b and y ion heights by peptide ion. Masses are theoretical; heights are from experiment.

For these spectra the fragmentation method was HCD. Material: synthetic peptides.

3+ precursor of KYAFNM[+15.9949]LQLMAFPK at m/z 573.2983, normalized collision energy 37
147.113 63 y1
244.166 100 y2
363.203 11 b3
386.178 12 b6^2
391.234 16 y3
462.271 13 y4
510.271 13 b4
624.314 50 b5
706.396 19 y6
771.349 10 b6
834.454 14 y7

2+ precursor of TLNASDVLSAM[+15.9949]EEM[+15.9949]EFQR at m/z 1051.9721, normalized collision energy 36
175.119 52 y1
215.139 100 b2
303.178 22 y2
329.182 80 b3
400.219 38 b4
450.246 60 y3
579.289 27 y4
602.278 19 b6
701.346 12 b7
726.324 19 y5
855.367 10 y6
984.409 18 y7
1131.445 9 y8
1202.482 14 y9
1289.514 26 y10
1402.598 26 y11

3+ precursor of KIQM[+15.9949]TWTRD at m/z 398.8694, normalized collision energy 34
134.045 16 y1
185.626 1 b3^2
242.186 6 b2
259.144 2 b4^2
289.140 1 y4^2
290.146 10 y2
370.245 15 b3
391.194 100 y3
453.231 1 b7^2
517.280 3 b4
577.273 38 y4
618.328 2 b5
678.321 7 y5